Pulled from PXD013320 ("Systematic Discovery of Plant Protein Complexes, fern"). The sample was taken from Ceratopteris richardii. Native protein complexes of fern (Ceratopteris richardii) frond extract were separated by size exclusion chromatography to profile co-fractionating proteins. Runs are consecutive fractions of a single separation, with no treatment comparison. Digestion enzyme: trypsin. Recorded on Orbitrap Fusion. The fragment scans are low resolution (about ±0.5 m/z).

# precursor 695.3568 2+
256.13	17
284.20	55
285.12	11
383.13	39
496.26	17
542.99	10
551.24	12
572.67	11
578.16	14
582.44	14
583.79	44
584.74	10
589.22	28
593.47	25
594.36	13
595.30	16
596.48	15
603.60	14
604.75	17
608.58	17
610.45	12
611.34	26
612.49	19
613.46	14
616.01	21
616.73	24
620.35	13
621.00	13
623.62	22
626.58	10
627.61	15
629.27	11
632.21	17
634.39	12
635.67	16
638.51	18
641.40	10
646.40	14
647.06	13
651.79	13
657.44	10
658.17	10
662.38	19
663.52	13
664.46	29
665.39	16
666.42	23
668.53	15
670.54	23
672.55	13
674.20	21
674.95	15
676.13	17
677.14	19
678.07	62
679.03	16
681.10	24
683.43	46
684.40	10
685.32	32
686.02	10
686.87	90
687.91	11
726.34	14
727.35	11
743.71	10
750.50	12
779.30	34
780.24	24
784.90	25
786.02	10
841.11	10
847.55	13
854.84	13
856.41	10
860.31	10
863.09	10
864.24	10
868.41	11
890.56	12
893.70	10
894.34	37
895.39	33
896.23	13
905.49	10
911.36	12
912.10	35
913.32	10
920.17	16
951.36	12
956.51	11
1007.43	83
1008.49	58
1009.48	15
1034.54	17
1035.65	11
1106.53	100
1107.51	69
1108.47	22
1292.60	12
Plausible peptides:
  PWVIDDLEQFK [99%]
Modifications: none | Elemental formula: C66H96N14O19 | Calculated mass: 1388.6976 Da | Bond coverage: 7 of 10 | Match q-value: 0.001 | Protein match: Damage-control phosphatase ARMT1-like metal-binding domain-containing protein (KP509_35G063300, A0A8T2QG59)
Ions assigned:
- 256.13: a2
- 284.20: b2
- 383.13: b3
- 496.26: b4
- 551.24: y4
- 611.34: b5
- 664.46: y5
- 665.39: y5 isotope
- 726.34: b6
- 779.30: y6
- 894.34: y7
- 1007.43: y8
- 1008.49: y8 isotope
- 1106.53: y9
- 1107.51: y9 isotope
- 1292.60: y10